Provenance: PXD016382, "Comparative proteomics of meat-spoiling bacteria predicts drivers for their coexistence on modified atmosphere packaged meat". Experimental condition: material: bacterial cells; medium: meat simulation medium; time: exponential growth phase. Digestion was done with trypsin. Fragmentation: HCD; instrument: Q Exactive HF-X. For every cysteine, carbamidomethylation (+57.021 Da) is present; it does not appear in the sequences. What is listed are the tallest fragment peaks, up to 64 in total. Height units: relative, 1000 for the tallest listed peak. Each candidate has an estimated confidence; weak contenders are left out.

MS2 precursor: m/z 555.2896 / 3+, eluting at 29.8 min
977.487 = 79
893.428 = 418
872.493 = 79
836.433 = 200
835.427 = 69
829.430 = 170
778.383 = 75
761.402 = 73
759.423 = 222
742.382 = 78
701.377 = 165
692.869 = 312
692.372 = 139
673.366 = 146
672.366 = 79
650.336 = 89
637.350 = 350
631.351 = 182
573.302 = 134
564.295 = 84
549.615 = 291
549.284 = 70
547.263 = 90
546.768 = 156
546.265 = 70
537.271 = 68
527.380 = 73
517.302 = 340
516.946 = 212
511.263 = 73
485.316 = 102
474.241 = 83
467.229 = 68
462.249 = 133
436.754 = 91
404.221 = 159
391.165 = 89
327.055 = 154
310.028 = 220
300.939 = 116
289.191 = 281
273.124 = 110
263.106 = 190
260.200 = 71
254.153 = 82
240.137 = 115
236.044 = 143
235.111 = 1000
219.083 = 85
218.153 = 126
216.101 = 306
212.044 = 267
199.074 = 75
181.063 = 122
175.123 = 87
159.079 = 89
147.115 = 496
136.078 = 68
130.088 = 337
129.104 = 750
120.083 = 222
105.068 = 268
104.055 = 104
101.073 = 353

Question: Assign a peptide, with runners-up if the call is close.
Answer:
1. DFQKEEQNKIDAAK - confident, 99%

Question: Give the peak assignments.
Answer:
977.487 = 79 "?"
893.428 = 418 "?"
872.493 = 79 "?"
836.433 = 200 "?"
835.427 = 69 "?"
829.430 = 170 "?"
778.383 = 75 "?"
761.402 = 73 "?"
759.423 = 222 "?"
742.382 = 78 "?"
701.377 = 165 "y12^2"
692.869 = 312 "y12-NH3^2"
692.372 = 139 "y12-H2O^2"
673.366 = 146 "?"
672.366 = 79 "?"
650.336 = 89 "?"
637.350 = 350 "y11^2"
631.351 = 182 "?"
573.302 = 134 "y10^2"
564.295 = 84 "y10-H2O^2"
549.615 = 291 "precursor-NH3^3"
549.284 = 70 "precursor-H2O^3"
547.263 = 90 "?"
546.768 = 156 "?"
546.265 = 70 "?"
537.271 = 68 "?"
527.380 = 73 "?"
517.302 = 340 "y5"
516.946 = 212 "y13^3"
511.263 = 73 "?"
485.316 = 102 "?"
474.241 = 83 "?"
467.229 = 68 "?"
462.249 = 133 "?"
436.754 = 91 "?"
404.221 = 159 "y4"
391.165 = 89 "b3"
327.055 = 154 "?"
310.028 = 220 "?"
300.939 = 116 "?"
289.191 = 281 "y3"
273.124 = 110 "?"
263.106 = 190 "b2"
260.200 = 71 "?"
254.153 = 82 "?"
240.137 = 115 "?"
236.044 = 143 "?"
235.111 = 1000 "a2"
219.083 = 85 "?"
218.153 = 126 "y2"
216.101 = 306 "?"
212.044 = 267 "?"
199.074 = 75 "?"
181.063 = 122 "?"
175.123 = 87 "?"
159.079 = 89 "?"
147.115 = 496 "y1"
136.078 = 68 "?"
130.088 = 337 "y1-NH3"
129.104 = 750 "y1-H2O"
120.083 = 222 "Imm-F"
105.068 = 268 "?"
104.055 = 104 "?"
101.073 = 353 "Imm-Q"